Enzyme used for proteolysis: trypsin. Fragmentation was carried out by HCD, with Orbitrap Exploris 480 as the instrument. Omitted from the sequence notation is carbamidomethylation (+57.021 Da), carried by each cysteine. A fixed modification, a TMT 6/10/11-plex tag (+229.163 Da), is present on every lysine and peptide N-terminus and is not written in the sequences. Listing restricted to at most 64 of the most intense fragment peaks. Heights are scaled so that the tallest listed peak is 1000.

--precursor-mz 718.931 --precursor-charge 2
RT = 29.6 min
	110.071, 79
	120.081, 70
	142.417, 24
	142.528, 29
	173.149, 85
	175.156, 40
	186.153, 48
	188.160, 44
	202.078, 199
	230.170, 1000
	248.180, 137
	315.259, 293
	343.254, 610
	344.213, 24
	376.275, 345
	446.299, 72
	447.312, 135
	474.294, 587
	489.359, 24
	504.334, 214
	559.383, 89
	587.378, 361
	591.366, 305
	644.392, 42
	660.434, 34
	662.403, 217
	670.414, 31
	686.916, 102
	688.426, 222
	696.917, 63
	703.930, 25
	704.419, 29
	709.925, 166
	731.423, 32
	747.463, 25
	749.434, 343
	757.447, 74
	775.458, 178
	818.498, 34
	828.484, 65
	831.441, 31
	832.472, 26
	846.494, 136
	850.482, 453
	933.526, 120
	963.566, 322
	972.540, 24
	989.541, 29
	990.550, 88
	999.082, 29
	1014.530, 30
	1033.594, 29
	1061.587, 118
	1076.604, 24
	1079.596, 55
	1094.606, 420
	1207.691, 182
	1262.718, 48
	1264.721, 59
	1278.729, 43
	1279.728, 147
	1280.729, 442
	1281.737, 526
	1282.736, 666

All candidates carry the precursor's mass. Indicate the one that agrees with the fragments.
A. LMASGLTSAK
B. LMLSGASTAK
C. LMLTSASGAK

Candidate C.

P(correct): 99%
What each peak is: whole tag = 230.170, b(1)+ = 343.254, b(2)+ = 474.294, y(7)+ = 850.482, y(9)+ = 1094.606, b(3)+ = 587.378, y(1)+ = 376.275, y(6)+ = 749.434, y(8)+ = 963.566, y(4)+ = 591.366, a(1)+ = 315.259, b(4)+ = 688.426, y(5)+ = 662.403, y(3)+ = 504.334, b(5)+ = 775.458, parent-H2O++ = 709.925, b(6)+ = 846.494, y(2)+ = 447.312, b(7)+ = 933.526, b(9)+ = 1061.587, a(3)+ = 559.383, b(8)+ = 990.550, b(5)-H2O+ = 757.447, a(2)+ = 446.299, b(6)-H2O+ = 828.484, y(5)-H2O+ = 644.392, a(6)+ = 818.498, a(4)+ = 660.434, y(6)-H2O+ = 731.423, b(4)-H2O+ = 670.414, a(9)+ = 1033.594, y(7)-H2O+ = 832.472, a(5)+ = 747.463, b(8)-H2O+ = 972.540, y(9)-H2O+ = 1076.604